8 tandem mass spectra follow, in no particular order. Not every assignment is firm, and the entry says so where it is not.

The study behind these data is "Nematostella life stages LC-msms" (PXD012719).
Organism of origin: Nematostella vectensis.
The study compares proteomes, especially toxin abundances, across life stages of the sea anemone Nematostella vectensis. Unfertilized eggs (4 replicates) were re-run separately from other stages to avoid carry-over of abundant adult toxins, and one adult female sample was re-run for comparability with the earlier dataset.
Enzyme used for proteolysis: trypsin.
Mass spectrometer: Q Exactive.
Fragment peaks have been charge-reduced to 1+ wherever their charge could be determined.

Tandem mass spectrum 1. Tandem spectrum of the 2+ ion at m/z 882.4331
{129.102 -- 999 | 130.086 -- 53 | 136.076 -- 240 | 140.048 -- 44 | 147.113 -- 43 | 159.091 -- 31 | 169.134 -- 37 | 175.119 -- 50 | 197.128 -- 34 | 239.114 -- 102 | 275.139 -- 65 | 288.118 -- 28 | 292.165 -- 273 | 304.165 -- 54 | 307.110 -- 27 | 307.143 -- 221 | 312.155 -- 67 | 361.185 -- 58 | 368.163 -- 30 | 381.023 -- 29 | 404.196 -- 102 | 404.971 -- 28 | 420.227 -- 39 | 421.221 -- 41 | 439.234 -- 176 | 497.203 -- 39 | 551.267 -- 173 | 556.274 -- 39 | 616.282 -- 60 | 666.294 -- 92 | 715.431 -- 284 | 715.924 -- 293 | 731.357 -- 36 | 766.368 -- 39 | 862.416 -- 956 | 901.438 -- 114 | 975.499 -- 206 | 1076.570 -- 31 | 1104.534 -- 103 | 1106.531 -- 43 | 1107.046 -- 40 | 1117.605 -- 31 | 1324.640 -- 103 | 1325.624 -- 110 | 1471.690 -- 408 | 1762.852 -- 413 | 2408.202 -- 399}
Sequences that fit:
1. YKFGYEIPVDMLC[Carbamidomethyl]K at M+1, probability 99%
Elemental formula: C82H123N17O22S2 | Calculated mass: 1761.8470 Da | Explained intensity: 72% | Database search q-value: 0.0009 | From protein: Proteasome subunit alpha type (NEMVEDRAFT_v1g238636, A7RIX7) | Location: 103-116 | Organism: Nematostella vectensis
Identified fragments:
{129.102 -- 999 = y1-18 | 130.086 -- 53 = y1-17 | 136.076 -- 240 = Imm-Y | 140.048 -- 44 = unknown | 147.113 -- 43 = y1 | 159.091 -- 31 = unknown | 169.134 -- 37 = PV-28 internal | 175.119 -- 50 = unknown | 197.128 -- 34 = PV internal | 239.114 -- 102 = unknown | 275.139 -- 65 = b2-17 | 288.118 -- 28 = unknown | 292.165 -- 273 = b2 | 304.165 -- 54 = unknown | 307.110 -- 27 = unknown | 307.143 -- 221 = y2 | 312.155 -- 67 = PVD internal | 361.185 -- 58 = unknown | 368.163 -- 30 = FGY internal | 381.023 -- 29 = unknown | 404.196 -- 102 = unknown | 404.971 -- 28 = unknown | 420.227 -- 39 = y3 | 421.221 -- 41 = b3-18 | 439.234 -- 176 = b3 | 497.203 -- 39 = FGYE internal | 551.267 -- 173 = y4 | 556.274 -- 39 = unknown | 616.282 -- 60 = unknown | 666.294 -- 92 = y5 | 715.431 -- 284 = unknown | 715.924 -- 293 = unknown | 731.357 -- 36 = unknown | 766.368 -- 39 = unknown | 862.416 -- 956 = y7 | 901.438 -- 114 = b7 | 975.499 -- 206 = y8 | 1076.570 -- 31 = unknown | 1104.534 -- 103 = y9 | 1106.531 -- 43 = unknown | 1107.046 -- 40 = unknown | 1117.605 -- 31 = unknown | 1324.640 -- 103 = unknown | 1325.624 -- 110 = b11-18 | 1471.690 -- 408 = y12 | 1762.852 -- 413 = precursor | 2408.202 -- 399 = unknown}

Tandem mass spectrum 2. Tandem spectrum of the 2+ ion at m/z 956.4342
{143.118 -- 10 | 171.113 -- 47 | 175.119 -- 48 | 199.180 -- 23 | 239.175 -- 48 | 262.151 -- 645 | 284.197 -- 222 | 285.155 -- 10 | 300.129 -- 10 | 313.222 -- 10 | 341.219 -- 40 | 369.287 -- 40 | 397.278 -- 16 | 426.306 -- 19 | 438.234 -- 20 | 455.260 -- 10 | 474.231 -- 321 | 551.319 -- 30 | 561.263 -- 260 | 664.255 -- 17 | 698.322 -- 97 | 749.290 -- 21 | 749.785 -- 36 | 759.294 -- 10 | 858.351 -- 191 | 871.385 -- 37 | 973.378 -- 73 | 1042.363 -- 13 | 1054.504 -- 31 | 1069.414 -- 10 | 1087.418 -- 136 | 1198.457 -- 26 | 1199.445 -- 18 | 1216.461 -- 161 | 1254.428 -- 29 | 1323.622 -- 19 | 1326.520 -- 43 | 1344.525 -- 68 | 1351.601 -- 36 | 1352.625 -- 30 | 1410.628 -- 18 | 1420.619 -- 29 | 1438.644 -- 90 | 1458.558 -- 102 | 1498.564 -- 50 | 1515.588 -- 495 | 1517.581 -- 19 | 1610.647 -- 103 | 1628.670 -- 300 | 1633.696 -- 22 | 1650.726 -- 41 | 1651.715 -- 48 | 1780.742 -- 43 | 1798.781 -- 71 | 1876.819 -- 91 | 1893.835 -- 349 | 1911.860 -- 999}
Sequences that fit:
1. IGIIGNQENDC[Carbamidomethyl]HSPDSR, probability 75%
Identified fragments:
{143.118 -- 10 = a2 | 171.113 -- 47 = b2 | 175.119 -- 48 = y1 | 199.180 -- 23 = unknown | 239.175 -- 48 = unknown | 262.151 -- 645 = y2 | 284.197 -- 222 = b3 | 285.155 -- 10 = IGN internal | 300.129 -- 10 = GNQ internal | 313.222 -- 10 = unknown | 341.219 -- 40 = GIIG internal | 369.287 -- 40 = a4 | 397.278 -- 16 = b4 | 426.306 -- 19 = unknown | 438.234 -- 20 = unknown | 455.260 -- 10 = unknown | 474.231 -- 321 = y4 | 551.319 -- 30 = b6-17 | 561.263 -- 260 = y5 | 664.255 -- 17 = y11-17(2+) | 698.322 -- 97 = y6 | 749.290 -- 21 = y13-18(2+) | 749.785 -- 36 = y13-17(2+) | 759.294 -- 10 = unknown | 858.351 -- 191 = y7 | 871.385 -- 37 = y15(2+) | 973.378 -- 73 = y8 | 1042.363 -- 13 = unknown | 1054.504 -- 31 = b10 | 1069.414 -- 10 = y9-18 | 1087.418 -- 136 = y9 | 1198.457 -- 26 = y10-18 | 1199.445 -- 18 = y10-17 | 1216.461 -- 161 = y10 | 1254.428 -- 29 = unknown | 1323.622 -- 19 = unknown | 1326.520 -- 43 = y11-18 | 1344.525 -- 68 = y11 | 1351.601 -- 36 = b12 | 1352.625 -- 30 = unknown | 1410.628 -- 18 = unknown | 1420.619 -- 29 = b13-18 | 1438.644 -- 90 = b13 | 1458.558 -- 102 = y12 | 1498.564 -- 50 = y13-17 | 1515.588 -- 495 = y13 | 1517.581 -- 19 = unknown | 1610.647 -- 103 = y14-18 | 1628.670 -- 300 = y14 | 1633.696 -- 22 = b15-17 | 1650.726 -- 41 = b15 | 1651.715 -- 48 = b15 isotope | 1780.742 -- 43 = unknown | 1798.781 -- 71 = y16 | 1876.819 -- 91 = unknown | 1893.835 -- 349 = unknown | 1911.860 -- 999 = precursor}

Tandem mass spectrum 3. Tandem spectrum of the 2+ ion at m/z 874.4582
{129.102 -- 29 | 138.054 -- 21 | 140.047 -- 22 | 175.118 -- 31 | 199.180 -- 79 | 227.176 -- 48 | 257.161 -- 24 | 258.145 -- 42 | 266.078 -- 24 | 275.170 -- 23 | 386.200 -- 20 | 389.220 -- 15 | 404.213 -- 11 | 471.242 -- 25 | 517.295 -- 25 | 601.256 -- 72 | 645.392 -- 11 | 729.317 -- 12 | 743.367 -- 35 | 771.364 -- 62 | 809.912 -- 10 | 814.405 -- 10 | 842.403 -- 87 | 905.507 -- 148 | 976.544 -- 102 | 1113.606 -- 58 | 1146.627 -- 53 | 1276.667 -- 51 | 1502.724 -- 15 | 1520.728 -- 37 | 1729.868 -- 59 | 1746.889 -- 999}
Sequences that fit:
1. IIEDYHAPYKLEQK at M+1, probability 99%
Elemental formula: C81H123N19O24 | Calculated mass: 1745.8988 Da | Explained intensity: 42% | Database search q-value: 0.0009
Identified fragments:
{129.102 -- 29 = y1-18 | 138.054 -- 21 = unknown | 140.047 -- 22 = unknown | 175.118 -- 31 = unknown | 199.180 -- 79 = a2 | 227.176 -- 48 = b2 | 257.161 -- 24 = y2-18 | 258.145 -- 42 = y2-17 | 266.078 -- 24 = unknown | 275.170 -- 23 = y2 | 386.200 -- 20 = y3-18 | 389.220 -- 15 = PYK internal | 404.213 -- 11 = y3 | 471.242 -- 25 = b4 | 517.295 -- 25 = y4 | 601.256 -- 72 = unknown | 645.392 -- 11 = y5 | 729.317 -- 12 = unknown | 743.367 -- 35 = a6 | 771.364 -- 62 = b6 | 809.912 -- 10 = unknown | 814.405 -- 10 = a7 | 842.403 -- 87 = b7 | 905.507 -- 148 = y7 | 976.544 -- 102 = y8 | 1113.606 -- 58 = y9 | 1146.627 -- 53 = unknown | 1276.667 -- 51 = y10 | 1502.724 -- 15 = y12-18 | 1520.728 -- 37 = y12 | 1729.868 -- 59 = unknown | 1746.889 -- 999 = unknown}

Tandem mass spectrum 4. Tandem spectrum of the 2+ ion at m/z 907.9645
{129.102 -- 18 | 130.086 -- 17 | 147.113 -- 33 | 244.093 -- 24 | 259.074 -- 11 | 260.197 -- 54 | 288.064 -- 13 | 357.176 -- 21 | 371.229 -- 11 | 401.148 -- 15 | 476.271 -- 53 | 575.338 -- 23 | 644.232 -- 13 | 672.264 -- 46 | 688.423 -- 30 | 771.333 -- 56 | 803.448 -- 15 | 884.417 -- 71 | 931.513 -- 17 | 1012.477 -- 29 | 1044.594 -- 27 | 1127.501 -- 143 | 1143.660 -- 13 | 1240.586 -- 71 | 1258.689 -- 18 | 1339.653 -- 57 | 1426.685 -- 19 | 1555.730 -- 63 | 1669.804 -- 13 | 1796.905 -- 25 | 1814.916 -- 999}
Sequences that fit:
1. M[Oxidation]E[Dehydrated]GLQDVIQDIVSEIK, probability 90%
Elemental formula: C78H131N19O28S | Calculated mass: 1813.9132 Da | Error: +0.7 ppm | Explained intensity: 96% | From protein: Vitellogenin (NEMVEDRAFT_v1g205229, A7S177) | Location: 768-783 | Organism: Nematostella vectensis
Identified fragments:
{129.102 -- 18 = y1-18 | 130.086 -- 17 = y1-17 | 147.113 -- 33 = y1 | 244.093 -- 24 = QD internal | 259.074 -- 11 = b2 | 260.197 -- 54 = y2 | 288.064 -- 13 = unknown | 357.176 -- 21 = LQD internal | 371.229 -- 11 = y3-18 | 401.148 -- 15 = unknown | 476.271 -- 53 = y4 | 575.338 -- 23 = y5 | 644.232 -- 13 = unknown | 672.264 -- 46 = b6 | 688.423 -- 30 = y6 | 771.333 -- 56 = b7 | 803.448 -- 15 = y7 | 884.417 -- 71 = b8 | 931.513 -- 17 = y8 | 1012.477 -- 29 = b9 | 1044.594 -- 27 = y9 | 1127.501 -- 143 = b10 | 1143.660 -- 13 = y10 | 1240.586 -- 71 = b11 | 1258.689 -- 18 = y11 | 1339.653 -- 57 = b12 | 1426.685 -- 19 = b13 | 1555.730 -- 63 = b14 | 1669.804 -- 13 = unknown | 1796.905 -- 25 = unknown | 1814.916 -- 999 = precursor}

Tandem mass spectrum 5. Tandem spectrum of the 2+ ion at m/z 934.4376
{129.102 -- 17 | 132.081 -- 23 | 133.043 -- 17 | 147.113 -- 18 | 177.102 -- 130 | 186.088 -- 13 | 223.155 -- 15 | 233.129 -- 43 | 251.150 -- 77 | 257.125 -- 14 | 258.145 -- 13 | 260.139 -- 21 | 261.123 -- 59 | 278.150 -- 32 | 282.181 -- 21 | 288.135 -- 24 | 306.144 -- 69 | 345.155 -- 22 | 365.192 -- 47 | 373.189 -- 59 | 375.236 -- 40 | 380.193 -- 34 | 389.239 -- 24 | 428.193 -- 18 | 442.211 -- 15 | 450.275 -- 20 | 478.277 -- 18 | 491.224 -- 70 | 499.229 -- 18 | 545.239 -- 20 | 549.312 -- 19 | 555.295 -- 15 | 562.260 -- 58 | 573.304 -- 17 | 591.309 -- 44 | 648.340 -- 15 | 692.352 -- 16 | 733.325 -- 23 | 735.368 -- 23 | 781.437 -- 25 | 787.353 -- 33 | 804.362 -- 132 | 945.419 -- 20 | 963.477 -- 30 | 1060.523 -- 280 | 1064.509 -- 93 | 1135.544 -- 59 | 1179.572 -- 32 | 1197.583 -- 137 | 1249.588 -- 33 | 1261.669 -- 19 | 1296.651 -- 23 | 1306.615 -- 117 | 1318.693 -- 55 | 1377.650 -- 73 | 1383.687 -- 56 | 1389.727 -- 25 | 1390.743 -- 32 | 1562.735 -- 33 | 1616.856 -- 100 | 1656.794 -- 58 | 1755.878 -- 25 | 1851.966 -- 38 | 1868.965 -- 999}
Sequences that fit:
1. [Carbamidomethyl]-FTGQAGNAMPTSC[Carbamidomethyl]VLEK, probability 70%
Identified fragments:
{129.102 -- 17 = y1-18 | 132.081 -- 23 = unknown | 133.043 -- 17 = Imm-C(cam) | 147.113 -- 18 = y1 | 177.102 -- 130 = a1 | 186.088 -- 13 = unknown | 223.155 -- 15 = unknown | 233.129 -- 43 = unknown | 251.150 -- 77 = unknown | 257.125 -- 14 = GQA internal | 258.145 -- 13 = y2-18 | 260.139 -- 21 = unknown | 261.123 -- 59 = unknown | 278.150 -- 32 = a2 | 282.181 -- 21 = unknown | 288.135 -- 24 = b2-18 | 306.144 -- 69 = b2 | 345.155 -- 22 = b3-18 | 365.192 -- 47 = unknown | 373.189 -- 59 = C[Carbamidomethyl]VL internal | 375.236 -- 40 = unknown | 380.193 -- 34 = unknown | 389.239 -- 24 = y3 | 428.193 -- 18 = unknown | 442.211 -- 15 = unknown | 450.275 -- 20 = unknown | 478.277 -- 18 = unknown | 491.224 -- 70 = b4 | 499.229 -- 18 = unknown | 545.239 -- 20 = b5-17 | 549.312 -- 19 = unknown | 555.295 -- 15 = unknown | 562.260 -- 58 = b5 | 573.304 -- 17 = unknown | 591.309 -- 44 = unknown | 648.340 -- 15 = y5 | 692.352 -- 16 = unknown | 733.325 -- 23 = b7 | 735.368 -- 23 = y6 | 781.437 -- 25 = unknown | 787.353 -- 33 = unknown | 804.362 -- 132 = b8 | 945.419 -- 20 = unknown | 963.477 -- 30 = unknown | 1060.523 -- 280 = unknown | 1064.509 -- 93 = y9 | 1135.544 -- 59 = y10 | 1179.572 -- 32 = unknown | 1197.583 -- 137 = unknown | 1249.588 -- 33 = y11 | 1261.669 -- 19 = unknown | 1296.651 -- 23 = unknown | 1306.615 -- 117 = y12 | 1318.693 -- 55 = unknown | 1377.650 -- 73 = y13 | 1383.687 -- 56 = unknown | 1389.727 -- 25 = unknown | 1390.743 -- 32 = unknown | 1562.735 -- 33 = y15 | 1616.856 -- 100 = unknown | 1656.794 -- 58 = unknown | 1755.878 -- 25 = unknown | 1851.966 -- 38 = unknown | 1868.965 -- 999 = unknown}

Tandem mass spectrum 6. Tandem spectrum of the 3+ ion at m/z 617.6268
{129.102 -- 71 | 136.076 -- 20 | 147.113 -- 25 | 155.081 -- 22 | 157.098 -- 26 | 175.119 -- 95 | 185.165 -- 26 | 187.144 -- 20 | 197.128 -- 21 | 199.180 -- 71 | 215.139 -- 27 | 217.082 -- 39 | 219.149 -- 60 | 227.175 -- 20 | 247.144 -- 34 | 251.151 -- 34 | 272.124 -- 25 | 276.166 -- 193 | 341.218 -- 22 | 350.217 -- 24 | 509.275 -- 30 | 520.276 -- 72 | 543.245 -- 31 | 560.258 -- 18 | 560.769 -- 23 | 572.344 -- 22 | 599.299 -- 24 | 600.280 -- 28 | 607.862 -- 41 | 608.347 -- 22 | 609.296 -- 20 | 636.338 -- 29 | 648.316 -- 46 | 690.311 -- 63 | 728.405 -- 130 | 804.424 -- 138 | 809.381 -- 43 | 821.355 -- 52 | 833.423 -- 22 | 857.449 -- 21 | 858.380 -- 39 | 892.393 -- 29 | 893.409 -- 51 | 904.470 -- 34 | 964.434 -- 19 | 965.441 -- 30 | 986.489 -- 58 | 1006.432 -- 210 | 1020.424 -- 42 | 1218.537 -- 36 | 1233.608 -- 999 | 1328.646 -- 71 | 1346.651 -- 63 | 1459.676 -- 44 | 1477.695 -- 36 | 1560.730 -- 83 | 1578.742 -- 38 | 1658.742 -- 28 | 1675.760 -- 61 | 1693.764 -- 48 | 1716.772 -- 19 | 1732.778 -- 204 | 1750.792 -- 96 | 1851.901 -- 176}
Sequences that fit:
1. VGDTMNC[Carbamidomethyl]LIDEDRRR at M+1, probability 50%
Identified fragments:
{129.102 -- 71 = a2 | 136.076 -- 20 = unknown | 147.113 -- 25 = unknown | 155.081 -- 22 = unknown | 157.098 -- 26 = b2 | 175.119 -- 95 = y1 | 185.165 -- 26 = unknown | 187.144 -- 20 = unknown | 197.128 -- 21 = unknown | 199.180 -- 71 = unknown | 215.139 -- 27 = unknown | 217.082 -- 39 = unknown | 219.149 -- 60 = unknown | 227.175 -- 20 = unknown | 247.144 -- 34 = unknown | 251.151 -- 34 = unknown | 272.124 -- 25 = b3 | 276.166 -- 193 = unknown | 341.218 -- 22 = unknown | 350.217 -- 24 = unknown | 509.275 -- 30 = unknown | 520.276 -- 72 = unknown | 543.245 -- 31 = unknown | 560.258 -- 18 = unknown | 560.769 -- 23 = unknown | 572.344 -- 22 = unknown | 599.299 -- 24 = unknown | 600.280 -- 28 = unknown | 607.862 -- 41 = unknown | 608.347 -- 22 = unknown | 609.296 -- 20 = unknown | 636.338 -- 29 = unknown | 648.316 -- 46 = unknown | 690.311 -- 63 = unknown | 728.405 -- 130 = unknown | 804.424 -- 138 = unknown | 809.381 -- 43 = unknown | 821.355 -- 52 = unknown | 833.423 -- 22 = unknown | 857.449 -- 21 = unknown | 858.380 -- 39 = unknown | 892.393 -- 29 = unknown | 893.409 -- 51 = unknown | 904.470 -- 34 = unknown | 964.434 -- 19 = unknown | 965.441 -- 30 = unknown | 986.489 -- 58 = unknown | 1006.432 -- 210 = unknown | 1020.424 -- 42 = unknown | 1218.537 -- 36 = unknown | 1233.608 -- 999 = unknown | 1328.646 -- 71 = y10-18 | 1346.651 -- 63 = y10 | 1459.676 -- 44 = y11-18 | 1477.695 -- 36 = y11 | 1560.730 -- 83 = y12-18 | 1578.742 -- 38 = y12 | 1658.742 -- 28 = b14-17 | 1675.760 -- 61 = b14 | 1693.764 -- 48 = y13 | 1716.772 -- 19 = unknown | 1732.778 -- 204 = y14-18 | 1750.792 -- 96 = y14 | 1851.901 -- 176 = unknown}

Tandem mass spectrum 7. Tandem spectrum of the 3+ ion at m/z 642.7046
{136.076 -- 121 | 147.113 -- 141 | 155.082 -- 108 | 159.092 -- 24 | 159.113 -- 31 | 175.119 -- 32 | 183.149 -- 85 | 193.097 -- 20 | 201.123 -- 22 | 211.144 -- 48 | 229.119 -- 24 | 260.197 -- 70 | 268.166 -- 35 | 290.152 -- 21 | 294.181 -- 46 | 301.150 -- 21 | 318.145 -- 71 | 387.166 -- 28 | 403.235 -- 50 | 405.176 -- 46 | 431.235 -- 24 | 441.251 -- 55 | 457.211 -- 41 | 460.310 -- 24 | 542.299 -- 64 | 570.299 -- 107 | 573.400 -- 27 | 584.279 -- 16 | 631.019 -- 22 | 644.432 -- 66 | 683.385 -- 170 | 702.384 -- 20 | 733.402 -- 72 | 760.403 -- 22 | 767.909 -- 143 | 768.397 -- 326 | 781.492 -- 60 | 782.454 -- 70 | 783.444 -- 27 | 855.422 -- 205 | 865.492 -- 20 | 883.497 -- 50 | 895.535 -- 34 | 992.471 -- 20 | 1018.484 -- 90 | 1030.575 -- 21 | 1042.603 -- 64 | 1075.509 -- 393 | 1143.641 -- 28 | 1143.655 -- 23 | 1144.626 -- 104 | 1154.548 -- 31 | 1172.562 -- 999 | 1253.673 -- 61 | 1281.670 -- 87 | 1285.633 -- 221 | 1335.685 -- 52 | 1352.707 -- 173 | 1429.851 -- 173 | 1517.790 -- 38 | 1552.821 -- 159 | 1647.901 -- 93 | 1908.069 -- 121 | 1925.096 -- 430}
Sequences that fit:
1. NRGEILVTFNHALSILK at M+1, probability 99%
Elemental formula: C87H145N25O24 | Calculated mass: 1924.0894 Da | Explained intensity: 44% | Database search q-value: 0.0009 | From protein: Peptidase S9 prolyl oligopeptidase catalytic domain-containing protein (NEMVEDRAFT_v1g163628, A7RWV1) | Location: 299-315 | Organism: Nematostella vectensis
Identified fragments:
{136.076 -- 121 = unknown | 147.113 -- 141 = y1 | 155.082 -- 108 = unknown | 159.092 -- 24 = unknown | 159.113 -- 31 = unknown | 175.119 -- 32 = unknown | 183.149 -- 85 = unknown | 193.097 -- 20 = unknown | 201.123 -- 22 = unknown | 211.144 -- 48 = unknown | 229.119 -- 24 = unknown | 260.197 -- 70 = y2 | 268.166 -- 35 = unknown | 290.152 -- 21 = unknown | 294.181 -- 46 = unknown | 301.150 -- 21 = unknown | 318.145 -- 71 = unknown | 387.166 -- 28 = unknown | 403.235 -- 50 = unknown | 405.176 -- 46 = unknown | 431.235 -- 24 = unknown | 441.251 -- 55 = unknown | 457.211 -- 41 = b4 | 460.310 -- 24 = y4 | 542.299 -- 64 = unknown | 570.299 -- 107 = b5 | 573.400 -- 27 = y5 | 584.279 -- 16 = unknown | 631.019 -- 22 = unknown | 644.432 -- 66 = y6 | 683.385 -- 170 = b6 | 702.384 -- 20 = unknown | 733.402 -- 72 = b13(2+) | 760.403 -- 22 = unknown | 767.909 -- 143 = b14-18(2+) | 768.397 -- 326 = b14-17(2+) | 781.492 -- 60 = y7 | 782.454 -- 70 = b7 | 783.444 -- 27 = unknown | 855.422 -- 205 = unknown | 865.492 -- 20 = b8-18 | 883.497 -- 50 = b8 | 895.535 -- 34 = y8 | 992.471 -- 20 = unknown | 1018.484 -- 90 = unknown | 1030.575 -- 21 = b9 | 1042.603 -- 64 = y9 | 1075.509 -- 393 = unknown | 1143.641 -- 28 = unknown | 1143.655 -- 23 = y10 | 1144.626 -- 104 = b10 | 1154.548 -- 31 = unknown | 1172.562 -- 999 = unknown | 1253.673 -- 61 = a11 | 1281.670 -- 87 = b11 | 1285.633 -- 221 = unknown | 1335.685 -- 52 = b12-17 | 1352.707 -- 173 = b12 | 1429.851 -- 173 = unknown | 1517.790 -- 38 = unknown | 1552.821 -- 159 = b14 | 1647.901 -- 93 = b15-18 | 1908.069 -- 121 = unknown | 1925.096 -- 430 = precursor}

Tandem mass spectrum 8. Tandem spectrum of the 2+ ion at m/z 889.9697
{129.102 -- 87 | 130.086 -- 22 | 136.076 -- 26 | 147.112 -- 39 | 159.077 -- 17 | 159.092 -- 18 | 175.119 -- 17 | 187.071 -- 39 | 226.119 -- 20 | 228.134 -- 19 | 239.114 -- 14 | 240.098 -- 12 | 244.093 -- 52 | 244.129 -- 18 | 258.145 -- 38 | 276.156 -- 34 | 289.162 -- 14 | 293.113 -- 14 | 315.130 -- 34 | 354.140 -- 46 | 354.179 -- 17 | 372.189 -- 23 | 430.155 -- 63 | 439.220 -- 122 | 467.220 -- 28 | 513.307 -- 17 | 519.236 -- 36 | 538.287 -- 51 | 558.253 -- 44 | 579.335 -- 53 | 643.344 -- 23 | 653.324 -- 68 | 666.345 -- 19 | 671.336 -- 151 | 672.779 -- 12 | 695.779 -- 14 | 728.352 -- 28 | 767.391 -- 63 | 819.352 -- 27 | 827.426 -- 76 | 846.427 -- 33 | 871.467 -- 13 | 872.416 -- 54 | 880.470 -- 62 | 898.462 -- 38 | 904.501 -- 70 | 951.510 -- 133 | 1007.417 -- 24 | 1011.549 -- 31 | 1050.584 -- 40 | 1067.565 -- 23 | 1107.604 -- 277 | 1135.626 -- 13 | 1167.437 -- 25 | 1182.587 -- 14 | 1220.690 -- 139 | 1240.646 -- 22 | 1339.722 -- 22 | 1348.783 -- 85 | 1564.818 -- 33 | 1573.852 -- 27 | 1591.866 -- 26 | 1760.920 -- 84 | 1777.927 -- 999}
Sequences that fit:
1. GEQDKLGVALTQVYEK at M+1, probability 99%
Elemental formula: C78H128N20O27 | Calculated mass: 1776.9258 Da | Explained intensity: 81% | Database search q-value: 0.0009 | From protein: K Homology domain-containing protein (NEMVEDRAFT_v1g211503, A7SFJ6) | Location: 324-339 | Organism: Nematostella vectensis
Identified fragments:
{129.102 -- 87 = y1-18 | 130.086 -- 22 = y1-17 | 136.076 -- 26 = Imm-Y | 147.112 -- 39 = y1 | 159.077 -- 17 = a2 | 159.092 -- 18 = unknown | 175.119 -- 17 = unknown | 187.071 -- 39 = b2 | 226.119 -- 20 = unknown | 228.134 -- 19 = QV internal | 239.114 -- 14 = unknown | 240.098 -- 12 = unknown | 244.093 -- 52 = QD internal | 244.129 -- 18 = DK internal | 258.145 -- 38 = y2-18 | 276.156 -- 34 = y2 | 289.162 -- 14 = unknown | 293.113 -- 14 = YE internal | 315.130 -- 34 = b3 | 354.140 -- 46 = unknown | 354.179 -- 17 = unknown | 372.189 -- 23 = QDK internal | 430.155 -- 63 = b4 | 439.220 -- 122 = y3 | 467.220 -- 28 = unknown | 513.307 -- 17 = unknown | 519.236 -- 36 = unknown | 538.287 -- 51 = y4 | 558.253 -- 44 = b5 | 579.335 -- 53 = unknown | 643.344 -- 23 = a6 | 653.324 -- 68 = b6-18 | 666.345 -- 19 = y5 | 671.336 -- 151 = b6 | 672.779 -- 12 = unknown | 695.779 -- 14 = unknown | 728.352 -- 28 = b7 | 767.391 -- 63 = y6 | 819.352 -- 27 = unknown | 827.426 -- 76 = b8 | 846.427 -- 33 = unknown | 871.467 -- 13 = unknown | 872.416 -- 54 = unknown | 880.470 -- 62 = y7 | 898.462 -- 38 = b9 | 904.501 -- 70 = unknown | 951.510 -- 133 = y8 | 1007.417 -- 24 = unknown | 1011.549 -- 31 = b10 | 1050.584 -- 40 = y9 | 1067.565 -- 23 = unknown | 1107.604 -- 277 = y10 | 1135.626 -- 13 = unknown | 1167.437 -- 25 = unknown | 1182.587 -- 14 = unknown | 1220.690 -- 139 = y11 | 1240.646 -- 22 = b12 | 1339.722 -- 22 = b13 | 1348.783 -- 85 = y12 | 1564.818 -- 33 = unknown | 1573.852 -- 27 = y14-18 | 1591.866 -- 26 = y14 | 1760.920 -- 84 = unknown | 1777.927 -- 999 = precursor}